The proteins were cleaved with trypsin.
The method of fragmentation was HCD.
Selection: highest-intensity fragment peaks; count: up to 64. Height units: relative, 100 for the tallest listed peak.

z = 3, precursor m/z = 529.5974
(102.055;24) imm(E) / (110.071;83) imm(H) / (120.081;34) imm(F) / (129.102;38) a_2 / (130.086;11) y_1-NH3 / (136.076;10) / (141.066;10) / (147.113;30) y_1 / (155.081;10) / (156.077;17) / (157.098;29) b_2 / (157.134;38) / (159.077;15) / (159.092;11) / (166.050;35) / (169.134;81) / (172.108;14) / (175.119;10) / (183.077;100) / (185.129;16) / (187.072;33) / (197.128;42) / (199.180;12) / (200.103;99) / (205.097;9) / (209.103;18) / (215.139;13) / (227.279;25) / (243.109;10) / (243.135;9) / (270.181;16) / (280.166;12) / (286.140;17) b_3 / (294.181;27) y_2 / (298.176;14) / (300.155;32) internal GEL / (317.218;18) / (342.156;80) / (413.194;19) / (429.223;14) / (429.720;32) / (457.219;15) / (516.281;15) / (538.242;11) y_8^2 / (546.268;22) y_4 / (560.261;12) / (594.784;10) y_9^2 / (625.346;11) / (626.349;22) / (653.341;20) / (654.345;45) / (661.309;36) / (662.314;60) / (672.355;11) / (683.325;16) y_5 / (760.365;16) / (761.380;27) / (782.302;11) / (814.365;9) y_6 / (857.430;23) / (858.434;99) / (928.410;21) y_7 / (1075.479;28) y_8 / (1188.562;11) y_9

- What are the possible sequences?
  1. VGELLFNMHHDFK - 0.99

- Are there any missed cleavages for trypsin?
  None.

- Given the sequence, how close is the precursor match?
  The calculated value is m/z 529.5977, and the resulting error is -0.5 ppm.

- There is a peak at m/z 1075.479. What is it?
  The m/z 1075.479 peak is y_8, meaning the last 8 residues (FNMHHDFK), charge 1+.